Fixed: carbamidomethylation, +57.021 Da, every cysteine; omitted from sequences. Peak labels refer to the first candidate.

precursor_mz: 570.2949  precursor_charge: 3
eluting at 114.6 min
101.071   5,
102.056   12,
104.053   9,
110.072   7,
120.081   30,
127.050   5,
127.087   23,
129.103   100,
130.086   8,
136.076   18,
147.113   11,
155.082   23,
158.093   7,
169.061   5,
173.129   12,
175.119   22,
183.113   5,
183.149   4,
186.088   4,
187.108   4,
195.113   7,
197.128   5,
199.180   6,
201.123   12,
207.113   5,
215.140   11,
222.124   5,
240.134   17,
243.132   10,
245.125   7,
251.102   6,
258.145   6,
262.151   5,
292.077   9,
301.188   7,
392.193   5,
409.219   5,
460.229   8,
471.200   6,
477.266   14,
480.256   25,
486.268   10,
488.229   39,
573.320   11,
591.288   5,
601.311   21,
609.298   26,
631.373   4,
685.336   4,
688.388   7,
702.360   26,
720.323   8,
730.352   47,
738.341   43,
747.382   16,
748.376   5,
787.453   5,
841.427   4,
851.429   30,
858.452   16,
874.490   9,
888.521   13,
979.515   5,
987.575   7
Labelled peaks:
m/z 175.119: y1 +R
m/z 262.151: y2 +S
m/z 409.219: y3 +F
m/z 480.256: y4 +A
m/z 609.298: y5 +E
m/z 738.341: y6 +E
m/z 851.429: y7 +L
m/z 979.515: y8 +K
m/z 488.229: b4
m/z 601.311: b5 +L
m/z 730.352: b6 +E
m/z 858.452: b7 +K
m/z 486.268: b8²⁺ +L
m/z 158.093: y1-NH3
m/z 245.125: y2-NH3
m/z 392.193: y3-NH3
m/z 591.288: y5-H2O
m/z 720.323: y6-H2O
m/z 702.360: y12-H2O²⁺
m/z 471.200: b4-NH3
m/z 841.427: b7-NH3
m/z 477.266: b8-H2O²⁺
m/z 573.320: a5
m/z 215.140: internal EL-CO
m/z 240.134: internal EK-H2O
m/z 243.132: internal EL
m/z 258.145: internal EK
m/z 102.056: E immonium
m/z 104.053: M immonium
m/z 120.081: F immonium
Leading candidate: RMAELEKLEEAFSR
Probability correct: 99%
Next best: nothing close
Mods: none | Molecular formula: C73H121N21O24S | Theoretical neutral mass: 1707.8614 Da | Error: +0.9 ppm | Matched intensity: 56% | Bond coverage: 10 of 13 | Protein match: Leucine zipper protein 1 (LUZP1, Q86V48) | Protein's organism: Homo sapiens

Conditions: Species of origin: Homo sapiens. The sample: strain: HUVEC (primary human umbilical vein endothelial cells); material: endothelial cells; treatment: interleukin 1-beta; extract: nuclear protein fraction; method: label-free DDA, Q Exactive. Digest: trypsin. Fragmentation was carried out by HCD.